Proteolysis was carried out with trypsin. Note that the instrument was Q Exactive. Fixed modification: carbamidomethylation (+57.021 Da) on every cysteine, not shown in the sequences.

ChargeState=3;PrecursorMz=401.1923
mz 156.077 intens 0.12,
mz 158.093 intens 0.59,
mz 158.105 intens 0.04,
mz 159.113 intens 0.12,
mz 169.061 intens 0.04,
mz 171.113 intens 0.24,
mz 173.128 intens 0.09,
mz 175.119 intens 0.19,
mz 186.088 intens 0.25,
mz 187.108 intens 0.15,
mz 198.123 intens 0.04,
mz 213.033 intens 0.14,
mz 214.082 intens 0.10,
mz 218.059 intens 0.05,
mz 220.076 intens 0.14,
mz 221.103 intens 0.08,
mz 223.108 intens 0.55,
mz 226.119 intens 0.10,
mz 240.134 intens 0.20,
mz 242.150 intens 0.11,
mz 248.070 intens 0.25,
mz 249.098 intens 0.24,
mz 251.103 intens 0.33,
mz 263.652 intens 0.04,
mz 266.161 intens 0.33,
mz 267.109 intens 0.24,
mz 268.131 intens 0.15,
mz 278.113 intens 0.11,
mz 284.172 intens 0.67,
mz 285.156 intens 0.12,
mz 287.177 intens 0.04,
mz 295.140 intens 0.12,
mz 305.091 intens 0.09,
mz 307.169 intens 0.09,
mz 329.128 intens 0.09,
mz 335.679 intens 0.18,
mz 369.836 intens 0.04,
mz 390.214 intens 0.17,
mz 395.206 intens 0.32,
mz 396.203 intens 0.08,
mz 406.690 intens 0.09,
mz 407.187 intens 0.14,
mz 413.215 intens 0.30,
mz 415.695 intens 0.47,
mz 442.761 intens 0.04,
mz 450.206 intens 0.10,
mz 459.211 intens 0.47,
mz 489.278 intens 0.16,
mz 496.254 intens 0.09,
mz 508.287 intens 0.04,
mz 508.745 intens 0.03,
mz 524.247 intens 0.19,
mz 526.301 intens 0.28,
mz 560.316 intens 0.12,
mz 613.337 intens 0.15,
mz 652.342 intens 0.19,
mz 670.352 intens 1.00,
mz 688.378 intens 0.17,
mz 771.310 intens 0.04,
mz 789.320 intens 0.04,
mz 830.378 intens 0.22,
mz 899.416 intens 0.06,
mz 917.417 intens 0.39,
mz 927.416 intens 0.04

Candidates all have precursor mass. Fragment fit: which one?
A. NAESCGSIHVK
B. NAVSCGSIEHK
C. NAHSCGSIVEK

Option B, NAVSCGSIEHK. Ion types: b and y; matched: 2 for A, 15 for B and 2 for C.

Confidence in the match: confident
Peak assignments: a2 158.093, internal VS-CO 159.113, b2-NH3 169.061, b2 186.088, internal VS 187.108, internal CG 218.059, internal SC-CO 220.076, internal SC 248.070, internal EH-H2O 249.098, y4^2 263.652, y2-H2O 266.161, internal EH 267.109, b3-NH3 268.131, y2 284.172, b3 285.156, internal SCG 305.091, y5^2 307.169, y6^2 335.679, y3-H2O 395.206, y7-H2O^2 406.690, y7-NH3^2 407.187, y3 413.215, y7^2 415.695, y8-H2O^2 450.206, y8^2 459.211, y4-H2O 508.287, y9^2 508.745, y4 526.301, y5 613.337, y6-H2O 652.342, y6 670.352, y7 830.378, y8 917.417
Probable second peptide in the scan: LGAAVGASR, charge 2, m/z 401.23; its peaks: b2 171.113, y1 175.119, b3 242.150, y5 489.278, y6 560.316, y8 688.378